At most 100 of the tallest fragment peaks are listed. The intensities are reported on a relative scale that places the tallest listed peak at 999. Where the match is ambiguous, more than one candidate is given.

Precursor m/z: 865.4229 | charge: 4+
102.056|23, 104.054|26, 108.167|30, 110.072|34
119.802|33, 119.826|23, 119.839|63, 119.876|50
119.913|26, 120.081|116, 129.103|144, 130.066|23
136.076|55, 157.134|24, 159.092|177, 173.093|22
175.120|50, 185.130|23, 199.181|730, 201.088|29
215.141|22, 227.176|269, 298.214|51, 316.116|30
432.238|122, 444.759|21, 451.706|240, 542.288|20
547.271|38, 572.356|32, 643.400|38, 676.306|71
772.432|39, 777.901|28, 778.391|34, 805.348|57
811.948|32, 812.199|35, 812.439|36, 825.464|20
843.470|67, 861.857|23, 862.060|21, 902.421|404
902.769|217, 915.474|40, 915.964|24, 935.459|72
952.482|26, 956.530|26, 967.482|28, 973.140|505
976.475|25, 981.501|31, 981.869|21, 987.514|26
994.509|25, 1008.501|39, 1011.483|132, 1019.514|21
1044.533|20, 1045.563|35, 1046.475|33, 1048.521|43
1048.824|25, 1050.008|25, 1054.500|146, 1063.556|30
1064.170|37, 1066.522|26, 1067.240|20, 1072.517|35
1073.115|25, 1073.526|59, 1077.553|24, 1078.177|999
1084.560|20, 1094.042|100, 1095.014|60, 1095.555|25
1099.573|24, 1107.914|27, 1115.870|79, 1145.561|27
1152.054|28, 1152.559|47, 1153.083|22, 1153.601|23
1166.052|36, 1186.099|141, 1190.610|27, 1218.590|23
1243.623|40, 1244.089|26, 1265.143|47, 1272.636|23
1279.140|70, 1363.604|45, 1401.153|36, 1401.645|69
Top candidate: LIAEDPDNRFTPWVGRIDAFGWPEEDWAR (99%)
Modified residues: none
Error: +4.2 ppm
Matched intensity: 67%
Bond coverage: 15 of 28
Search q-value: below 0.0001
Species: Nitratidesulfovibrio vulgaris
Measured neutral mass: 3457.662 Da
Matched peaks:
- immonium E, 102.056
- immonium F, 120.081
- int. IA-28, 157.134
- immonium W, 159.092
- int. AE-28, 173.093
- y1, 175.120
- int. IA, 185.130
- a2, 199.181
- int. AE, 201.088
- b2, 227.176
- b3, 298.214
- int. AED, 316.116
- y3, 432.238
- y7(2+), 451.706
- b5, 542.288
- y4, 547.271
- y5, 676.306
- b13(2+), 778.391
- y6, 805.348
- y7, 902.421
- y16(2+), 952.482
- y24(3+), 973.140
- y25(3+), 1011.483
- b18(2+), 1048.521
- y26(3+), 1054.500
- y27(3+), 1078.177
- y18(2+), 1094.042
- y28(3+), 1115.870
- b21(2+), 1186.099
- b11, 1272.636
- b22(2+), 1279.140
- y11, 1363.604
- y23-18(2+), 1401.645

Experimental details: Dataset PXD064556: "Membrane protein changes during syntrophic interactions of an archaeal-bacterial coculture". Organisms in this study: Nitratidesulfovibrio vulgaris str. Hildenborough and Methanococcus maripaludis S2. Sample conditions: material: whole cells; medium: CCMA medium, anaerobic, 37 °C; time: stationary phase. Enzyme: trypsin. The mass spectrometer used was Orbitrap Exploris 480, with HCD as the fragmentation method.